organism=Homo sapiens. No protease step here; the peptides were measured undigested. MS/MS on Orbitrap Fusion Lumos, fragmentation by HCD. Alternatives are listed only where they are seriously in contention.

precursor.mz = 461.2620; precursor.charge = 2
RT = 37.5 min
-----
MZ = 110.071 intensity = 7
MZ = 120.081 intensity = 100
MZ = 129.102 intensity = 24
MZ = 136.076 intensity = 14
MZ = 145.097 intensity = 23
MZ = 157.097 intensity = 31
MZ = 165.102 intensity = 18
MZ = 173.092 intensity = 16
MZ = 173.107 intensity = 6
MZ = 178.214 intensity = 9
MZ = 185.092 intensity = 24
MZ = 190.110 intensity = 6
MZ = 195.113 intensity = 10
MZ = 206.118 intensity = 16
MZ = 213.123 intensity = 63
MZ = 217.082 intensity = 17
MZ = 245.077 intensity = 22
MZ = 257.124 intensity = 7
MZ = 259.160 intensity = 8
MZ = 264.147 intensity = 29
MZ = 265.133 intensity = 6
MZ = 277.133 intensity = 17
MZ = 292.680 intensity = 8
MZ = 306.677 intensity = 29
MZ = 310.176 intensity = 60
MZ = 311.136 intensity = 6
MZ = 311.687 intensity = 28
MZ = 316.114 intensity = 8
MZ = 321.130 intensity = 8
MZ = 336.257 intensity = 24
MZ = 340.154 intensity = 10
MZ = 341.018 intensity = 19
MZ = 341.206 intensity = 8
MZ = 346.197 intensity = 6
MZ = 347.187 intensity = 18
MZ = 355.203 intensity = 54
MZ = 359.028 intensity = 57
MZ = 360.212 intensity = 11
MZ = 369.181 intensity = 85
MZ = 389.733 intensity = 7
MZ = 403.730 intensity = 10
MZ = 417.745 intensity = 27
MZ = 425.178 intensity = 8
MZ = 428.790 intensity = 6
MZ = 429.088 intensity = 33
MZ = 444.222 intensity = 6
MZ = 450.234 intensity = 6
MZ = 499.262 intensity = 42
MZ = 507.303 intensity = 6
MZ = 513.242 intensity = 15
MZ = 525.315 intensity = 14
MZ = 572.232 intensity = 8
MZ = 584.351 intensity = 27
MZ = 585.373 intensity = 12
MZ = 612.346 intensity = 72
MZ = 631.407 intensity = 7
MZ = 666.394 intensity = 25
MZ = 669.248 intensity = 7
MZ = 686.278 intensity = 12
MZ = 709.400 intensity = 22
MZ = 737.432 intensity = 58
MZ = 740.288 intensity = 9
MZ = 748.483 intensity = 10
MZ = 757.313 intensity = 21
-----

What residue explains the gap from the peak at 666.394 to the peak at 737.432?
Gap: 71.038 | Match: alanine (A) | Residue mass: 71.037

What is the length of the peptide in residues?
Its length is 9 residues.

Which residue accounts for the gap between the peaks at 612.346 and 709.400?
Observed 97.054, residue mass 97.053, matched to proline (P).

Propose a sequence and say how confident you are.
SPASRIPPP
Est. probability: 0.99
Competing matches: none close

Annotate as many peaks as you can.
{"612.346": "b6", "213.123": "y2", "310.176": "y3", "737.432": "y7", "355.203": "b7^2", "499.262": "b5", "157.097": "a2", "306.677": "b6^2", "584.351": "a6", "417.745": "y8^2", "666.394": "y6", "185.092": "b2", "709.400": "b7", "525.315": "internal PASRI", "360.212": "y7-H2O^2", "403.730": "b8^2", "195.113": "y2-H2O", "346.197": "b7-H2O^2"}